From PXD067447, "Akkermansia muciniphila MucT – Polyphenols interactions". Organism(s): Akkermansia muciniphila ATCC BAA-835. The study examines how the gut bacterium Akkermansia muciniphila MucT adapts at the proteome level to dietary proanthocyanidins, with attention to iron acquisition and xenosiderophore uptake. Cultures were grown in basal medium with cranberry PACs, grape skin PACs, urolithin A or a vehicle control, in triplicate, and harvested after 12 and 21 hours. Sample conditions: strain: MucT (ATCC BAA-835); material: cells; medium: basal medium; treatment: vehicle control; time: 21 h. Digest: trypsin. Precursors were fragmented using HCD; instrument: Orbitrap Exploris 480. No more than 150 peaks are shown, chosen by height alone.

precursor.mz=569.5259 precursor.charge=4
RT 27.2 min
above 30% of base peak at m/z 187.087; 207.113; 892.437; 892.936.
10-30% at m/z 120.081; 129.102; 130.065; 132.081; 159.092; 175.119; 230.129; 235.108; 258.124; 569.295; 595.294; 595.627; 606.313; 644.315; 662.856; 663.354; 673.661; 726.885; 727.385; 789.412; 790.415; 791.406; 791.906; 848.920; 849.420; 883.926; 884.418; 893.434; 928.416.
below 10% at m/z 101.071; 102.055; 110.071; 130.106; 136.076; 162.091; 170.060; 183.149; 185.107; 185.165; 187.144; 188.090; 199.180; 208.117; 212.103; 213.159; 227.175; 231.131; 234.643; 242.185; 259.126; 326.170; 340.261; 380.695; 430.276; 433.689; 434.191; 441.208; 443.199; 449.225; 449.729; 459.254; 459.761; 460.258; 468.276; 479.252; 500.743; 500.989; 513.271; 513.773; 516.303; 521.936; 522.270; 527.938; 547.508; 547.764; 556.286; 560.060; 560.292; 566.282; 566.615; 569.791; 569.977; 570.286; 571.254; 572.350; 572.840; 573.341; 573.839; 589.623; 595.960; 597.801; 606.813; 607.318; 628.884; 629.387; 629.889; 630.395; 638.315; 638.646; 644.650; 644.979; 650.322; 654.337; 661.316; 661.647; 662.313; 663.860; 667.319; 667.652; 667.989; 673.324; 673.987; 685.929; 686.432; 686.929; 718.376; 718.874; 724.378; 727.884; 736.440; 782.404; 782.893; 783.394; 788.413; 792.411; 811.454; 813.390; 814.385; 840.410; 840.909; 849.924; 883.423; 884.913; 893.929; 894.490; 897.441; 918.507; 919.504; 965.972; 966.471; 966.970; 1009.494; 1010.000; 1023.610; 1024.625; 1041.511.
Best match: AWSFSDEQLWKHYEHRR
Certainty: secure
Alternative assignments: none found
Share of listed intensity explained: 66%
Source protein: Peptidoglycan glycosyltransferase (Amuc_0514, B2UNY2)
Residues: 186-202
Protein's organism: Akkermansia muciniphila
Order not fixed by the main ion series: A1-W2, Y13-E14, H15-R16
Assignments: 101.071 = imm Q, 102.055 = imm E, 110.071 = imm H, 120.081 = imm F, 136.076 = imm Y, 159.092 = imm W, 175.119 = y1, 207.113 = SF-CO internal, 208.117 = SF-CO internal iso1, 230.129 = a2, 231.131 = a2 iso1, 234.643 = y3²⁺, 235.108 = SF internal, 258.124 = b2, 259.126 = b2 iso1, 380.695 = y5²⁺, 449.225 = y6²⁺, 449.729 = y6²⁺ iso1, 468.276 = y3, 513.271 = y7²⁺, 513.773 = y7²⁺ iso1, 527.938 = y11³⁺, 566.282 = y12³⁺, 566.615 = y12³⁺ iso1, 595.294 = y13³⁺, 595.627 = y13³⁺ iso1, 595.960 = y13³⁺ iso2, 597.801 = y8-NH3²⁺, 606.313 = y8²⁺, 606.813 = y8²⁺ iso1, 607.318 = y8²⁺ iso2, 644.315 = y14³⁺, 644.650 = y14³⁺ iso1, 644.979 = y14³⁺ iso2, 654.337 = y9-NH3²⁺, 662.856 = y9²⁺, 663.354 = y9²⁺ iso1, 663.860 = y9²⁺ iso2, 673.324 = y15³⁺, 673.661 = y15³⁺ iso1, 718.376 = y10-NH3²⁺, 718.874 = y10-NH3²⁺ iso1, 726.885 = y10²⁺, 727.385 = y10²⁺ iso1, 727.884 = y10²⁺ iso2, 782.404 = y11-H2O²⁺, 782.893 = y11-NH3²⁺, 783.394 = y11-NH3²⁺ iso1, 791.406 = y11²⁺, 791.906 = y11²⁺ iso1, 792.411 = y11²⁺ iso2, 840.410 = y12-NH3²⁺, 840.909 = y12-NH3²⁺ iso1, 848.920 = y12²⁺, 849.420 = y12²⁺ iso1, 849.924 = y12²⁺ iso2, 883.423 = y13-H2O²⁺, 883.926 = y13-NH3²⁺, 892.437 = y13²⁺, 892.936 = y13²⁺ iso1, 893.434 = y13²⁺ iso2, 893.929 = y13²⁺ iso3, 897.441 = y6, 965.972 = y14²⁺, 966.471 = y14²⁺ iso1, 966.970 = y14²⁺ iso2, 1009.494 = y15²⁺, 1010.000 = y15²⁺ iso1